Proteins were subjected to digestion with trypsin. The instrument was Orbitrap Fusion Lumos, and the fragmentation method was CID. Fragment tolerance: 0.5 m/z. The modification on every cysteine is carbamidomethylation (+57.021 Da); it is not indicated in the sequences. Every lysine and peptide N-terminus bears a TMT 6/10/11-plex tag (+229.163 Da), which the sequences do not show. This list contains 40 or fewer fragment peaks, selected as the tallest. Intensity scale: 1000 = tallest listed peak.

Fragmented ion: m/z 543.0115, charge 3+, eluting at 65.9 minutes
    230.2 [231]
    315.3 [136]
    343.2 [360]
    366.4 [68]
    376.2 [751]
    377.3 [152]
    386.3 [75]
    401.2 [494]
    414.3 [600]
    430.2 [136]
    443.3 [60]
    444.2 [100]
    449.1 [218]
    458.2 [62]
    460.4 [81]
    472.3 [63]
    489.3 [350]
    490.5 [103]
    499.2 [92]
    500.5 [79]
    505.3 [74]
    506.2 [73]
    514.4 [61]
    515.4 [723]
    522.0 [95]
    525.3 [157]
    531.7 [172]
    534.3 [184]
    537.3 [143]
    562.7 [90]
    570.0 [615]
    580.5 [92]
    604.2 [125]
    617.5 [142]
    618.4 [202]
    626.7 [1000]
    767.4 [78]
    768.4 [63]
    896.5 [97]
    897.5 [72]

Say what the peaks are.
376.2	y1 +K
489.3	y2 +I
366.4	y4^2 +NQ
444.2	b2 +TL
767.4	b5 +PLL
896.5	b6 +E
449.1	b6^2
570.0	b8^2 +NQ
626.7	b9^2 +I
472.3	y2-NH3
617.5	y3 or b9-H2O^2
537.3	precursor-H2O^3
377.3	y1 M+1
490.5	y2 M+1

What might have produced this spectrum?
1) TLPLLENQIK, secure

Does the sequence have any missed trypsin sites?
The peptide contains none.